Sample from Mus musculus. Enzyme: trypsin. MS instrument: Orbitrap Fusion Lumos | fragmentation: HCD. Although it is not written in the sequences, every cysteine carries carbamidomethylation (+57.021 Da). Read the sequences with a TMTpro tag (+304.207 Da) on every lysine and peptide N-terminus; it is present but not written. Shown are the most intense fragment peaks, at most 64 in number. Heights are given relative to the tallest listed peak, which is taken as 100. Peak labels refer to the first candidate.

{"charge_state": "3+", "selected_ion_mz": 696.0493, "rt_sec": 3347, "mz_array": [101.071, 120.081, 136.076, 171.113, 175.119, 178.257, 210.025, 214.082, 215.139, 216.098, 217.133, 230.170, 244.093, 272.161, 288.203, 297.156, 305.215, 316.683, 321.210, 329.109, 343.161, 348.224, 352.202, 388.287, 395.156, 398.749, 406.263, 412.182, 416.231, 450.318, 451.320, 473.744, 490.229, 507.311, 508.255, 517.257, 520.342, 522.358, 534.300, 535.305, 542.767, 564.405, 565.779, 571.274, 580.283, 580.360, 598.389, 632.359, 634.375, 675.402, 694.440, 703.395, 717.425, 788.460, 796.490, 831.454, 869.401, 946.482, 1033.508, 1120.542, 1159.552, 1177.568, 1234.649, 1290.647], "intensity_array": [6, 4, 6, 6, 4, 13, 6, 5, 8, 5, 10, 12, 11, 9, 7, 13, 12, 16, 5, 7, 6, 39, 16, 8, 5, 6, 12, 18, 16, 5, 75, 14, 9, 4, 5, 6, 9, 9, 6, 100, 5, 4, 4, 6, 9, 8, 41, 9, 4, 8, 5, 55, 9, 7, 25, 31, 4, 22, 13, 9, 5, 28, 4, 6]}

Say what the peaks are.
101.071 Q immonium, 120.081 F immonium, 171.113 int(GL), 215.139 int(LT), 216.098 int(QD-28), 244.093 int(QD), 272.161 int(GLT), 297.156 int(PAQ), 305.215 whole tag, 348.224 y3(2+), 398.749 y4(2+), 406.263 b1, 412.182 int(PAQD), 451.320 y1, 507.311 a2, 535.305 b2, 598.389 y2, 632.359 b3, 675.402 a4, 703.395 b4, 796.490 y4, 831.454 b5, 946.482 b6, 1033.508 b7, 1120.542 b8, 1159.552 b9-18, 1177.568 b9, 1290.647 b10

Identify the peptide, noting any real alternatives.
TEPAQDSSGLTPFK
Match probability: 99%

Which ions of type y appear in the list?
y1, y2, y3 and y4.